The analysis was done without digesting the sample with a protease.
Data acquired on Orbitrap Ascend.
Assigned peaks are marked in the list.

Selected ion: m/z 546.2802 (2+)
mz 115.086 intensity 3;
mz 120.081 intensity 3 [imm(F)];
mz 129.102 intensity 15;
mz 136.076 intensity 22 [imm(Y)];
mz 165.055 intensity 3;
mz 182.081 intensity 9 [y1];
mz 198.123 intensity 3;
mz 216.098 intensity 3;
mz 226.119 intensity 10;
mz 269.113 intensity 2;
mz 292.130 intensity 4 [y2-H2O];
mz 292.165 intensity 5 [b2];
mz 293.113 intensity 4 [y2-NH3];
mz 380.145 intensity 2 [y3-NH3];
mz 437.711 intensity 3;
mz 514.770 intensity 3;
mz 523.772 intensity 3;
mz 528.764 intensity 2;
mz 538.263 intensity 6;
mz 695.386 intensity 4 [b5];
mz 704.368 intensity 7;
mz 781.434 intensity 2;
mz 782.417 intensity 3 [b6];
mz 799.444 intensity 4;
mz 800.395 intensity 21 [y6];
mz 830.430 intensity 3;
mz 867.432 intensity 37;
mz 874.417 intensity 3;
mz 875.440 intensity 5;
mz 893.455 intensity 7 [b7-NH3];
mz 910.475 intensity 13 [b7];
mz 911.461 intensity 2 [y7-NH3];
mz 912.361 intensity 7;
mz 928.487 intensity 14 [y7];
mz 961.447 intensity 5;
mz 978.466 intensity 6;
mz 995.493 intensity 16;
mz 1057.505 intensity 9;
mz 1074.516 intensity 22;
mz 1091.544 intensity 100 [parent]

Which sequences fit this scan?
YKKQFSQY - firm
Further peaks fit a co-eluting peptide: PQYSRQNSL (2+, m/z 546.78): b2 226.119, y6 704.368, y7 867.432, b7 874.417, b8 961.447, y8 995.493